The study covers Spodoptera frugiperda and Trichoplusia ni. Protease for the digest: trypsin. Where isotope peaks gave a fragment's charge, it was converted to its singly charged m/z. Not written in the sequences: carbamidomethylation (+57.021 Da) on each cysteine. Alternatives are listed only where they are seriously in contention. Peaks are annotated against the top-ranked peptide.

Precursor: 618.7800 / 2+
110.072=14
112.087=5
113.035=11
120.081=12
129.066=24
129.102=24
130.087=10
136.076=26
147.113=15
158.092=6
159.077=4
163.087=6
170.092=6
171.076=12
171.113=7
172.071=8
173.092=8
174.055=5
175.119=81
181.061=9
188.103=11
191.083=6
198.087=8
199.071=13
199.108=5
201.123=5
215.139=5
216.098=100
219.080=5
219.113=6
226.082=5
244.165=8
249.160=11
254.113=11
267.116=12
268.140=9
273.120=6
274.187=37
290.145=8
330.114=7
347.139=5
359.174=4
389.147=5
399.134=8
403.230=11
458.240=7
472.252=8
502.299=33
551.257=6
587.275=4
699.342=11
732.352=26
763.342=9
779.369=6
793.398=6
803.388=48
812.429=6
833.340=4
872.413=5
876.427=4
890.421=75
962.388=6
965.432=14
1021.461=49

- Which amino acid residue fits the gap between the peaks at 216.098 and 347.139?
  Observed 131.041, residue mass 131.040, matched to methionine (M).

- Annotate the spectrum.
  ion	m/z
y(1) +R	175.119
y(2) +D	290.145
y(3) +I	403.230
y(4) +V	502.299
y(6) +DD	732.352
y(7) +A	803.388
y(8) +S	890.421
y(9) +M	1021.461
b(2) +TN	216.098
b(3) +M	347.139
y(1)-NH3	158.092
y(2)-NH3	273.120
y(8)-H2O	872.413
b(2)-H2O	198.087
b(2)-NH3	199.071
b(3)-NH3	330.114
a(2)	188.103
internal SA	159.077
internal MS-CO	191.083
internal MS	219.080
immonium R-NH3	112.087

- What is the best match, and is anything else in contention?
  TNMSADDVIDR
Posterior probability: 0.99

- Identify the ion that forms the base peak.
  m/z 216.098 is b(2): the first 2 residues (TN), charge 1+.

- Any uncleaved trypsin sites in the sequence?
  The peptide contains none.

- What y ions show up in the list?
  y1, y2, y3, y4, y6, y7, y8 and y9.

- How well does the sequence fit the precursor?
  Using the theoretical m/z of 618.7799, one obtains an error of +0.2 ppm.